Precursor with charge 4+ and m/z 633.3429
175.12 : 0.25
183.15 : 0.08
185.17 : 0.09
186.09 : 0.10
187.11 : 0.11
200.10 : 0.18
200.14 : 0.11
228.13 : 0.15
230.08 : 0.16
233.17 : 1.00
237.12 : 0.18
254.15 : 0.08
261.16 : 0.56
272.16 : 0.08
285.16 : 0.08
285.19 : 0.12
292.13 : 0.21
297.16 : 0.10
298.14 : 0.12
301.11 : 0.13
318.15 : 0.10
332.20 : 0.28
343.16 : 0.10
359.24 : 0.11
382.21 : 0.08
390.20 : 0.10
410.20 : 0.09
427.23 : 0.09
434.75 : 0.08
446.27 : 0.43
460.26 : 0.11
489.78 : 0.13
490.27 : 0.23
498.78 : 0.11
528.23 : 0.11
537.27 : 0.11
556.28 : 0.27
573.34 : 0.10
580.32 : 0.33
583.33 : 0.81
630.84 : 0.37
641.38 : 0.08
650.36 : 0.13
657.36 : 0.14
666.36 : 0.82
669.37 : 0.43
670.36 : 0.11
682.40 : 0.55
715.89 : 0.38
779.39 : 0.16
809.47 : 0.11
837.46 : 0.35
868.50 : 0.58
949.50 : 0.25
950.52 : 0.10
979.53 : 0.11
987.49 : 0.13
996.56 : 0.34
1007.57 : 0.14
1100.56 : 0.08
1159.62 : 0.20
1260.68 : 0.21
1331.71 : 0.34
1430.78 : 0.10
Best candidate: FLAAGLNADNLVATYQK(+58.01)VHSAIR
ID confidence: 0.75
Measured neutral mass: 2529.342 Da
Peak assignments:
  175.12 y1
  186.09 int(NA)
  200.10 int(AAG)
  200.14 int(LN-CO)
  228.13 int(LN)
  230.08 int(DN)
  233.17 a2
  254.15 int(VAT-H2O)
  261.16 b2
  272.16 int(VAT)
  285.16 int(GLN)
  292.13 int(YQ)
  301.11 int(NAD)
  332.20 b3
  343.16 int(DNL)
  359.24 y3
  434.75 y7^2
  446.27 y4
  460.26 b5
  489.78 y8-H2O^2
  490.27 y8-NH3^2
  498.78 y8^2
  573.34 b6
  580.32 y9^2
  583.33 y5
  630.84 y10^2
  657.36 y11-H2O^2
  666.36 y11^2
  669.37 b7-H2O
  682.40 y6
  715.89 y12^2
  868.50 y7
  979.53 y8-NH3
  987.49 b10
  996.56 y8
  1100.56 b11
  1159.62 y9
  1260.68 y10
  1331.71 y11
  1430.78 y12

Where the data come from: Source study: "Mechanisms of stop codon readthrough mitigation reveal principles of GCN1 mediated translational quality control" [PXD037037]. The study covers Caenorhabditis elegans and Homo sapiens. The peptides result from digestion with trypsin. Fragment spectra were generated by HCD and measured on Q Exactive HF.